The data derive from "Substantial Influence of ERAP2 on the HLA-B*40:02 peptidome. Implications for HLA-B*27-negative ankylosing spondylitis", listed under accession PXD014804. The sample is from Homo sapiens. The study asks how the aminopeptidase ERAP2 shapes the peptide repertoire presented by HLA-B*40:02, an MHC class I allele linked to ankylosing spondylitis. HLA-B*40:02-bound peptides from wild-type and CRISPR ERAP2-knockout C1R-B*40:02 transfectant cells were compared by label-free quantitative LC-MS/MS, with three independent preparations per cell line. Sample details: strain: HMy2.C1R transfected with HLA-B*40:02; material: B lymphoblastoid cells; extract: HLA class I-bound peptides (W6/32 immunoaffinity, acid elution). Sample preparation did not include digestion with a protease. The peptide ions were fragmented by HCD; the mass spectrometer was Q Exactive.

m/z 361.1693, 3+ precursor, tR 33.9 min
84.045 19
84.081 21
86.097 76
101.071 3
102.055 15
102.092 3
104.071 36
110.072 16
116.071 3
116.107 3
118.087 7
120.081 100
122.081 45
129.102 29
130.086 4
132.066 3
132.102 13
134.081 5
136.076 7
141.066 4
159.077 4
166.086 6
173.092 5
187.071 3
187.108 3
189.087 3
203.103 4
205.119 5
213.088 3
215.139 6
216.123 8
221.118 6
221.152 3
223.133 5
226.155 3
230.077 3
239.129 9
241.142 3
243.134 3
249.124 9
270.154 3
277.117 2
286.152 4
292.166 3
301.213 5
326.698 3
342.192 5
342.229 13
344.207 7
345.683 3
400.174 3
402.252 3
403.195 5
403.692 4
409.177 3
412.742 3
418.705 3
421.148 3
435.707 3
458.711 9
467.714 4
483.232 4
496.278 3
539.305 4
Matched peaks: 84.05 immonium E-H2O; 84.08 immonium K-NH3; 102.06 immonium E; 110.07 immonium H; 118.09 y1+; 120.08 immonium F; 136.08 immonium Y; 187.11 y2-H2O+; 205.12 y2+; 249.12 a2+; 277.12 b2+; 345.68 y6++; 403.20 y7++; 458.71 y8-H2O++; 467.71 y8++; 496.28 y4+
Possible sequences:
* FEDGHYKSV	confident
PTMs: none | Chemical formula: C49H68N12O16 | Theoretical neutral mass: 1080.4876 Da | Precursor mass error: -1.4 ppm | Bonds covered: 6 of 8 | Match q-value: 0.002 | Protein: Histone-lysine N-methyltransferase 2B (KMT2B, Q9UMN6) | Position in protein: 1456-1464 | Species: Homo sapiens | Measured neutral mass: 1080.486 Da | Residues whose order the peaks leave open: G4-H5, Y6-K7